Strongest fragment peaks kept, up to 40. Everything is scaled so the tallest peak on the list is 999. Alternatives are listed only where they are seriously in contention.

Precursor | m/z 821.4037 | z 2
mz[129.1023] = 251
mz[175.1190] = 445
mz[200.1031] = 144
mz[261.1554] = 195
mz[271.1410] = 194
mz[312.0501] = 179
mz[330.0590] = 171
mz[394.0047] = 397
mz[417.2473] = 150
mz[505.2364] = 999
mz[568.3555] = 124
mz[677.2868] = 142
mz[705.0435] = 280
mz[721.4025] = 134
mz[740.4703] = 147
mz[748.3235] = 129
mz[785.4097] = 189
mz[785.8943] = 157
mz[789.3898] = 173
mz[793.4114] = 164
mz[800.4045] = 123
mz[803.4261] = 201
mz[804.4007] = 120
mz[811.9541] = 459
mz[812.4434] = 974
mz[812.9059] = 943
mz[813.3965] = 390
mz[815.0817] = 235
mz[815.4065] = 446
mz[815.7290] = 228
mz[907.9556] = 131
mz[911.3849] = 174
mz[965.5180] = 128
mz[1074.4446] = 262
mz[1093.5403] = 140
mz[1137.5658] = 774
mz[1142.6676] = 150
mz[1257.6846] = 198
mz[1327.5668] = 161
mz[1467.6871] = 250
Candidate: LAINRYYAGDNSER - very likely, 90%
Modified residues: none; Molecular formula: C70H108N22O24; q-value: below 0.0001; Source protein: Single-stranded DNA-binding protein (Amuc_1863, B2UN66); Protein's organism: Akkermansia muciniphila; Observed mass: 1640.793 Da
Peak annotations: 175.1190 [y1] | 505.2364 [y4] | 677.2868 [y6] | 748.3235 [y7] | 911.3849 [y8] | 1074.4446 [y9] | 568.3555 [b5] | 965.5180 [b8] | 1137.5658 [b10] | 1467.6871 [b13] | 1327.5668 [y11-NH3]

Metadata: Source organism: Akkermansia muciniphila ATCC BAA-835. Sample conditions: strain: MucT (ATCC BAA-835); material: cells; medium: basal medium; treatment: vehicle control; time: 12 h. Proteins were digested with trypsin. MS2 spectra: HCD, acquired on Orbitrap Exploris 480.